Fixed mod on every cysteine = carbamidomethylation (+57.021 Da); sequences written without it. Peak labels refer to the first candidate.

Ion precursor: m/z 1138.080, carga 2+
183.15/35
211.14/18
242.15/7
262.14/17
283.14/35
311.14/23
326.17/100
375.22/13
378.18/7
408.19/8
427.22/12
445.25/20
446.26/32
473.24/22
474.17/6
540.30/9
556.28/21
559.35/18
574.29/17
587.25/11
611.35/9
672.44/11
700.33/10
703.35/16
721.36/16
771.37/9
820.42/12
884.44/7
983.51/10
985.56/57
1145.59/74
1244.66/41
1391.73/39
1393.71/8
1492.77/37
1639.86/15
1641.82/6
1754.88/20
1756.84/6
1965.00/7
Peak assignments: 262.14: y2 | 375.22: y3 | 446.26: y4 | 559.35: y5 | 672.44: y6 | 985.56: y9 | 1145.59: y10 | 1244.66: y11 | 1391.73: y12 | 1492.77: y13 | 1639.86: y14 | 820.42: y14++ | 1754.88: y15 | 1965.00: y17 | 311.14: b2 | 408.19: b3 | 283.14: a2 | 183.15: internal PL-CO | 211.14: internal PL | 326.17: internal PLD | 427.22: internal PSEI | 473.24: internal PLDF | 474.17: internal CPSE | 540.30: internal PSEII | 574.29: internal PLDFT | 721.36: internal PLDFTF
Ranking: {"FYPLDFTFVCPSEIIALDK": "99%"}
Modified residues: only the fixed ones | Cleavage: one end was not made by the enzyme | Residues whose order the peaks leave open: F1-Y2, P11-E13, D18-K19

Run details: Sample conditions: organism: Plasmodium falciparum; strain: NF54; extract: streptavidin pull-down of biotinylated proteins; method: nanoLC-MS/MS Orbitrap Exploris 480 DDA positive mode. The peptides result from digestion with trypsin. The peptide ions were fragmented by HCD.